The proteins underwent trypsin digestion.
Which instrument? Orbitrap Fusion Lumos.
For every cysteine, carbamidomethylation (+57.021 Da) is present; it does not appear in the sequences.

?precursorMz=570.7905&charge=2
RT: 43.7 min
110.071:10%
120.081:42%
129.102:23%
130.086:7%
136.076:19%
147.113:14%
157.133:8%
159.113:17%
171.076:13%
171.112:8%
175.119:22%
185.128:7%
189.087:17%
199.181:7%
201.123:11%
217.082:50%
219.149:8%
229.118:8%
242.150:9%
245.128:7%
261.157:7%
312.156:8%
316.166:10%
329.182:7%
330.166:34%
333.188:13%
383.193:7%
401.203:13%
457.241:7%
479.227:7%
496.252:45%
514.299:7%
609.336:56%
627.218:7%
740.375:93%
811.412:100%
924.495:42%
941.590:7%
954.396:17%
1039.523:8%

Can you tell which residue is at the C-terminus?
Residue: arginine (R).

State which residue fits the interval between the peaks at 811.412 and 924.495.
The residue matching the gap of 113.083 is leucine or isoleucine (L/I), residue mass 113.084.

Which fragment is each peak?
136.08: imm(Y), 157.13: internal-LA-CO, 175.12: y1+, 185.13: internal-LA, 189.09: a2+, 201.12: internal-DL-CO, 217.08: b2+, 229.12: internal-DL, 312.16: b3-H2O+, 316.17: internal-LAM, 330.17: b3+, 333.19: y3+, 383.19: b4-H2O+, 401.20: b4+, 479.23: y4-NH3+, 496.25: y4+, 609.34: y5+, 740.38: y6+, 811.41: y7+, 924.50: y8+, 1039.52: y9+

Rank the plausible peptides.
TDLAMLYASR
Probability: 99%